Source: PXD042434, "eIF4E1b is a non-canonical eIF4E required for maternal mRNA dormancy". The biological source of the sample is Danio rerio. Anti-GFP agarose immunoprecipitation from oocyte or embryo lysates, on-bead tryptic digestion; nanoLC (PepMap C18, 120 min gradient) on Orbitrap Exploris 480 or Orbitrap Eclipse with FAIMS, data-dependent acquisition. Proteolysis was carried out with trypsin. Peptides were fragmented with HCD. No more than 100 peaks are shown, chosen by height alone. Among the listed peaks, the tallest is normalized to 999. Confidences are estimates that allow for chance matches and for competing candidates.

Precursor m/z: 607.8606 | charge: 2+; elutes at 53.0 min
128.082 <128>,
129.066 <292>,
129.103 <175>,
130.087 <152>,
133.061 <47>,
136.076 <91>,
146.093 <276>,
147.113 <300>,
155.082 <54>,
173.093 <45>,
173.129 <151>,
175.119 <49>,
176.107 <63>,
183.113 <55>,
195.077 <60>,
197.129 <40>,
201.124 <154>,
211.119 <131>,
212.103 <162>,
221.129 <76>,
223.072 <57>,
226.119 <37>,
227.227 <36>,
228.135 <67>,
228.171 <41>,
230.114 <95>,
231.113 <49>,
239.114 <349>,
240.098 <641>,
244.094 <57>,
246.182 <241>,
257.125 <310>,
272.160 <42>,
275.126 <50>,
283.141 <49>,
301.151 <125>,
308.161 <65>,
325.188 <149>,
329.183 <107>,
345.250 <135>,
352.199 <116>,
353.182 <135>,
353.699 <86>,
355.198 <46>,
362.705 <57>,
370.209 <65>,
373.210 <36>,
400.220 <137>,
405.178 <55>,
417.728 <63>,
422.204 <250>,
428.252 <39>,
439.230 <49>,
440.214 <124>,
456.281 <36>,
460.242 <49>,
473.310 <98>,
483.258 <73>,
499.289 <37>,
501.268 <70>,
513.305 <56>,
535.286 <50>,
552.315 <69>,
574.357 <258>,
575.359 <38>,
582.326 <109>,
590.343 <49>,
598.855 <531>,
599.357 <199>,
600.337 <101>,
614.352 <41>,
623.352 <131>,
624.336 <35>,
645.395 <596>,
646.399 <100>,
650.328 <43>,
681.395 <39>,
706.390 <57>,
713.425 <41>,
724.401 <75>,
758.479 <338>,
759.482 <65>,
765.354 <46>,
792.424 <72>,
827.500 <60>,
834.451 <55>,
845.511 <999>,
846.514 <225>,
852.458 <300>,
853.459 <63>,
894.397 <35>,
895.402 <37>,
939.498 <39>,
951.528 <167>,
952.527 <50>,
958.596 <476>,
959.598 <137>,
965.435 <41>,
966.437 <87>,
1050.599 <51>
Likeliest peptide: QQISLATQVVK
Estimated confidence: 0.99
PTMs: none
Chemical formula: C53H95N15O17
Share of listed intensity explained: 72%
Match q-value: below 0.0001
Source protein: T-complex protein 1 subunit epsilon (cct5, Q6NVI6)
Neutral mass: 1213.707 Da
Order taken from the database: none
Assignments: {"147.113": "y1", "246.182": "y2", "345.250": "y3", "473.310": "y4", "574.357": "y5", "645.395": "y6", "758.479": "y7", "845.511": "y8", "958.596": "y9", "257.125": "b2", "370.209": "b3", "129.103": "y1-H2O", "130.087": "y1-NH3", "228.171": "y2-H2O", "456.281": "y4-NH3", "827.500": "y8-H2O", "239.114": "b2-H2O", "240.098": "b2-NH3", "352.199": "b3-H2O", "353.182": "b3-NH3", "439.230": "b4-H2O", "440.214": "b4-NH3", "552.315": "b5-H2O", "623.352": "b6-H2O", "624.336": "b6-NH3", "724.401": "b7-H2O", "852.458": "b8-H2O", "951.528": "b9-H2O", "1050.599": "b10-H2O", "598.855": "parent-H2O++", "155.082": "internal AT-H2O", "173.093": "internal AT", "173.129": "internal IS-CO", "183.113": "internal IS-H2O", "201.124": "internal IS", "212.103": "internal TQ-H2O", "228.135": "internal QV", "230.114": "internal TQ", "272.160": "internal SLA", "283.141": "internal ATQ-H2O", "301.151": "internal ATQ", "329.183": "internal QIS", "373.210": "internal SLAT", "400.220": "internal ATQV", "428.252": "internal TQVV", "575.359": "y5 13C", "599.357": "parent-H2O++ 13C", "646.399": "y6 13C", "759.482": "y7 13C", "846.514": "y8 13C", "853.459": "b8-H2O 13C", "952.527": "b9-H2O 13C", "959.598": "y9 13C"}